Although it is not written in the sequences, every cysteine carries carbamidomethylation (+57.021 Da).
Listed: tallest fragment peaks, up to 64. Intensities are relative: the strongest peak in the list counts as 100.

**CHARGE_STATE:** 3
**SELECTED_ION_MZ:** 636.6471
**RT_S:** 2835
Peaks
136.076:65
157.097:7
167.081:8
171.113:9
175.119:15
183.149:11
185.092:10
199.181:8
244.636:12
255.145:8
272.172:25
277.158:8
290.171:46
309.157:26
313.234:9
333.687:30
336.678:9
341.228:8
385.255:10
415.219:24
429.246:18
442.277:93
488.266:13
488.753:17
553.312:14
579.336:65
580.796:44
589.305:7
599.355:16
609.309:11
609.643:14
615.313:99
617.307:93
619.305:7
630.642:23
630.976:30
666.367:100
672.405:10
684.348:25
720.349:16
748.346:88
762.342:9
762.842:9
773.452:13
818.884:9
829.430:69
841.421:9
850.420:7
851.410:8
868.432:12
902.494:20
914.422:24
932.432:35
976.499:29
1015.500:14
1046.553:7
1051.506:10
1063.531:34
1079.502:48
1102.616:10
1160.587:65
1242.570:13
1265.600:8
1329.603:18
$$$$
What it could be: {"RAIM(ox)EMPSFYSHGLPR": "99%"}
Bond coverage: 13 of 15
Taxon: Homo sapiens
Precursor neutral mass: 1906.919 Da
Order not fixed by the main ion series: R1-I3
Peak identities: y1 at 175.119 | y2 at 272.172 | y3 at 385.255 | y4 at 442.277 | y5 at 579.336 | y5++ at 290.171 | y6 at 666.367 | y6++ at 333.687 | y7 at 829.430 | y7++ at 415.219 | y8 at 976.499 | y8++ at 488.753 | y9 at 1063.531 | y10 at 1160.587 | y10++ at 580.796 | b3 at 341.228 | b4 at 488.266 | b4++ at 244.636 | b5 at 617.307 | b5++ at 309.157 | b6 at 748.346 | b8 at 932.432 | b9 at 1079.502 | b10 at 1242.570 | b11 at 1329.603 | b13++ at 762.342 | b14++ at 818.884 | y2-NH3 at 255.145 | b5-CH4SO at 553.312 | b6-CH4SO at 684.348 | b8-CH4SO at 868.432 | b8-H2O at 914.422 | b9-CH4SO at 1015.500 | b11-CH4SO at 1265.600 | a3 at 313.234 | a6 at 720.349 | a9 at 1051.506 | p-CH4SO+++ at 615.313 | p-H2O+++ at 630.642 | p-NH3+++ at 630.976 | internal-PS-CO at 157.097 | internal-PS-H2O at 167.081 | internal-GL at 171.113 | internal-PS at 185.092 | imm(Y) at 136.076 | b13++ M+1 at 762.842

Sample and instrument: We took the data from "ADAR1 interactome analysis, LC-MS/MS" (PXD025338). Species sampled: Homo sapiens. Experimental condition: strain: HEK-293T; material: cells. Digestion was done with trypsin. Setup: Q Exactive, HCD.